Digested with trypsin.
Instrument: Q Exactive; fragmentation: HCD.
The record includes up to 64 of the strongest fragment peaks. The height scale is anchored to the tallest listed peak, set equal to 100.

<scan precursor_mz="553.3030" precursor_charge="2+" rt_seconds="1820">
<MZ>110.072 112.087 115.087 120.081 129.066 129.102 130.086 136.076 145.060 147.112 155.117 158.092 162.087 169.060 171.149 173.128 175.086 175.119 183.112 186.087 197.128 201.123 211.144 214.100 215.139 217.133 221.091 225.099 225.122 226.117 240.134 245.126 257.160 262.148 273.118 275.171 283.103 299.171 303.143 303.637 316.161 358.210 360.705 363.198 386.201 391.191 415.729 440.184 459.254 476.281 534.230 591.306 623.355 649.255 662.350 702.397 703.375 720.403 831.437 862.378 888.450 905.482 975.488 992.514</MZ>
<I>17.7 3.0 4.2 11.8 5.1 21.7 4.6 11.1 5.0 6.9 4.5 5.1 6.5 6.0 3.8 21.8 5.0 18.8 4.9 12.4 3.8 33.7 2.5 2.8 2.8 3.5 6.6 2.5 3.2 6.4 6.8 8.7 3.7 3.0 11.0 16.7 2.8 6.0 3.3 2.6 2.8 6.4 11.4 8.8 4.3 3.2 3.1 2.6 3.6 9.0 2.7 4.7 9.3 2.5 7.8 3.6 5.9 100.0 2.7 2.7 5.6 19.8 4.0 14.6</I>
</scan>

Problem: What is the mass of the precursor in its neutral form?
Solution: The calculation (m/z − 1.00728) × 2 returns 1104.591 Da.

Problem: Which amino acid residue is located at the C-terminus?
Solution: The residue is arginine (R).

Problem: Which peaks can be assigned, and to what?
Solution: 175.119 (y1) | 262.148 (y2) | 363.198 (y3) | 476.281 (y4) | 623.355 (y5) | 720.403 (y6) | 360.705 (y6^2) | 905.482 (y8) | 992.514 (y9) | 201.123 (b2) | 386.201 (b4) | 158.092 (y1-17) | 245.126 (y2-17) | 459.254 (y4-17) | 702.397 (y6-18) | 703.375 (y6-17) | 831.437 (y7-17) | 415.729 (y7-18^2) | 888.450 (y8-17) | 975.488 (y9-17) | 183.112 (b2-18) | 240.134 (b3-18) | 173.128 (a2) | 358.210 (a4) | 145.060 (internal-SG) | 186.087 (internal-GQ) | 197.128 (internal-LT-18) | 215.139 (internal-LT) | 226.117 (internal-QP) | 273.118 (internal-SGQ) | 112.087 (imm(R-17)) | 120.081 (imm(F))

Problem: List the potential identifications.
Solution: LSGQPFLTSR
Est. probability: 99%

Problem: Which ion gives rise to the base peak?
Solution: mz=720.403; ion=y6; description=the last 6 residues (PFLTSR), charge 1+

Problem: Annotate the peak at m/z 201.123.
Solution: m/z 201.123 = b2; the first 2 residues (LS), charge 1+.